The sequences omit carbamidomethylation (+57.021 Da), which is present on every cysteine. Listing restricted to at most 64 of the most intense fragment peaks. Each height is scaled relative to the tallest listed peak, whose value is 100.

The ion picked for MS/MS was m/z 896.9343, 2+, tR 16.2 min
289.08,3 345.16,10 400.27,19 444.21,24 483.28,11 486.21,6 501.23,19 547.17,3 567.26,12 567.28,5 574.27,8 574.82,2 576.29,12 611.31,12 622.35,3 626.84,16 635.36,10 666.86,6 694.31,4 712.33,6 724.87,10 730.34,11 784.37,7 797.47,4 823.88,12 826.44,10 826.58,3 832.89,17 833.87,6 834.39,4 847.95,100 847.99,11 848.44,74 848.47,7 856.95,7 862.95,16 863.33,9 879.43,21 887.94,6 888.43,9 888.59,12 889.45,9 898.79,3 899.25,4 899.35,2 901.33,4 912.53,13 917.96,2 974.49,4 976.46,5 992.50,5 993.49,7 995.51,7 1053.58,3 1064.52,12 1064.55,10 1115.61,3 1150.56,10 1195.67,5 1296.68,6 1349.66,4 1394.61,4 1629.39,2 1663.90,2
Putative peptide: IDSQGKHEIAAEHSDR
Estimated probability: 0.60
Other possibilities: something else, probability 0.40
Peak identities:
444.21	b4+
501.23	b5+
567.28	b11-NH3++
611.31	b6-H2O+
887.94	precursor-H2O++
888.43	precursor-NH3++
1150.56	b11+
1349.66	y12+

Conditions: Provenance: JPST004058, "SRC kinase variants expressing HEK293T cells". Sample from Homo sapiens. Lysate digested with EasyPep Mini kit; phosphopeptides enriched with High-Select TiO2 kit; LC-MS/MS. Recorded for this sample: strain: HEK293T; material: cell lysate; extract: TiO2 phosphopeptide enrichment. For digestion, trypsin was used.